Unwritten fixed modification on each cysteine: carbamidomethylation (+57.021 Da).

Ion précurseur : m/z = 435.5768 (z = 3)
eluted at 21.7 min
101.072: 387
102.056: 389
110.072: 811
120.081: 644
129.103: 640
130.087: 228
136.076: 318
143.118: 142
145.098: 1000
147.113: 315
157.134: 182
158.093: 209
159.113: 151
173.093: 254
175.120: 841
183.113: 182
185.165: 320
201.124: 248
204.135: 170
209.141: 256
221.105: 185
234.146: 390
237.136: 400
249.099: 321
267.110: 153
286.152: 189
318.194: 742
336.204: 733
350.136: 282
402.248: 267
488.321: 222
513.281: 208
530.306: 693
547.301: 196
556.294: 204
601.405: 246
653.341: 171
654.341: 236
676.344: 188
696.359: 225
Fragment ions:
y1	175.120
y3	402.248
y4	530.306
b2	237.136
b3	336.204
b5	547.301
b6	676.344
y1-NH3	158.093
y2-NH3	286.152
y4-NH3	513.281
b3-H2O	318.194
a2	209.141
imm Q	101.072
imm E	102.056
imm H	110.072
Best hit: HVVPNEVQVQR 99%
Modifications: none | Elemental formula: C56H93N19O17 | Cleavages seen: 7 of 10 | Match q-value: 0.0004 | Organism: Cavia porcellus | Observed mass: 1303.709 Da | Order not fixed by the main ion series: H1-V2, P4-N5, V9-Q10

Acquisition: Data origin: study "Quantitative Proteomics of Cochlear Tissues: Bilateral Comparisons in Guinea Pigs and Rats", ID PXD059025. The study covers Rattus norvegicus and Cavia porcellus. The sample: run type: fraction series; material: cochlea (whole tissue); health: healthy; extract: SDS-PAGE in-gel trypsin digest; fraction: gel slice 3. The protease here was trypsin. The instrument was Q Exactive, and the fragmentation method was HCD.